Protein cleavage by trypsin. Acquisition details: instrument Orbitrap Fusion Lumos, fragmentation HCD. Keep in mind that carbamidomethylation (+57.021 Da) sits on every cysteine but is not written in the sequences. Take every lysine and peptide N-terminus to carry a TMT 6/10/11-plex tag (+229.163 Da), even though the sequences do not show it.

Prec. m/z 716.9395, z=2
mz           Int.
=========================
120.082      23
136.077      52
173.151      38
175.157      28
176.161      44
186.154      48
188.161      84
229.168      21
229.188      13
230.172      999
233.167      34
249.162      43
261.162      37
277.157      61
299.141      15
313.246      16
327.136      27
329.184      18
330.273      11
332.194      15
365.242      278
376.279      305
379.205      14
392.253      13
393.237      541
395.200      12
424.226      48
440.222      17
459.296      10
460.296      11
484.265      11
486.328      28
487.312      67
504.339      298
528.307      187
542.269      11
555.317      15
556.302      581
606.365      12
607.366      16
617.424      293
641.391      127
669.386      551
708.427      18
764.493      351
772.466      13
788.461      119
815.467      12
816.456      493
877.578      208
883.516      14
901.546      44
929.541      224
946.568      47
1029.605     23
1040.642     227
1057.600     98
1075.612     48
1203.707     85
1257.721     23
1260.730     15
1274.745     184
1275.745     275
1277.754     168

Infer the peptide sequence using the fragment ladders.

A neutral mass of 1431.864 Da follows from the precursor at m/z 716.9395 with charge 2+.

y ladder, read from the C-terminal end, beginning with water plus a proton (19.018):
y1 376.279: +357.261 = K(+229.16)
y2 504.339: +128.060 = Q
y3 617.424: +113.085 = L/I
y4 764.493: +147.069 = F
y5 877.578: +113.085 = L/I
y6 1040.642: +163.064 = Y
Taking the last y ion from MH+ leaves 392.23 = Y with the terminal +229.16

b series, N-terminal residue first, counted from a proton (1.007):
b1 393.237: +392.230 = Y with the terminal +229.16
b2 556.302: +163.065 = Y
b3 669.386: +113.084 = L/I
b4 816.456: +147.070 = F
b5 929.541: +113.085 = L/I
b6 1057.600: +128.059 = Q
Spacing between the final b ion and MH+ minus water: 357.26 = K(+229.16)

The peptide YYLFLQK is the match, with a theoretical mass of 1431.853 Da. The masses do not tell L from I, so that choice is not read from the ladders.

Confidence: 99%
Labelled peaks: 376.279 (y1), 504.339 (y2), 617.424 (y3), 764.493 (y4), 877.578 (y5), 1040.642 (y6), 393.237 (b1), 556.302 (b2), 669.386 (b3), 816.456 (b4), 929.541 (b5), 1057.600 (b6), 486.328 (y2-H2O), 487.312 (y2-NH3), 365.242 (a1), 528.307 (a2), 641.391 (a3), 788.461 (a4), 901.546 (a5), 1029.605 (a6), 708.427 (precursor-NH3 2+), 233.167 (internal-LF-CO), 249.162 (internal-YL-CO), 261.162 (internal-LF), 277.157 (internal-YL), 424.226 (internal-YLF), 120.082 (immonium F), 136.077 (immonium Y), 230.172 (intact tag)